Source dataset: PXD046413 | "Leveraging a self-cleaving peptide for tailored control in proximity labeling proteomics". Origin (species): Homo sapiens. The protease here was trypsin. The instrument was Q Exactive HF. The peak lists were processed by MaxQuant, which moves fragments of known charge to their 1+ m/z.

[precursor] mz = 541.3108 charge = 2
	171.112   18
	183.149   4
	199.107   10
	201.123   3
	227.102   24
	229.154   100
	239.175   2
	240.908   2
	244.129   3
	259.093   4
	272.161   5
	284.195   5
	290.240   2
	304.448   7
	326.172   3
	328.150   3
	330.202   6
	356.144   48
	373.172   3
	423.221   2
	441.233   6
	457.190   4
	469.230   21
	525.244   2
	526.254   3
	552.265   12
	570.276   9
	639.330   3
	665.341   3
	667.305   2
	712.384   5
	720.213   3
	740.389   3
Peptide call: GLLPEELTPL, probability 99%
Mods: none; Elemental formula: C50H84N10O16; Error: +0.3 ppm; Cleavages seen: 5 of 9; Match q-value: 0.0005; From protein: Electron transfer flavoprotein subunit alpha, mitochondrial (ETFA, P13804); Measured neutral mass: 1080.607 Da; Cleavage: one end was not made by the enzyme
Ion assignments: 229.15 = y2, 330.20 = y3, 171.11 = b2, 284.20 = b3, 639.33 = b6, 356.14 = int. PEE, 441.23 = int. ELTP, 469.23 = int. LPEE, 570.28 = int. PEELT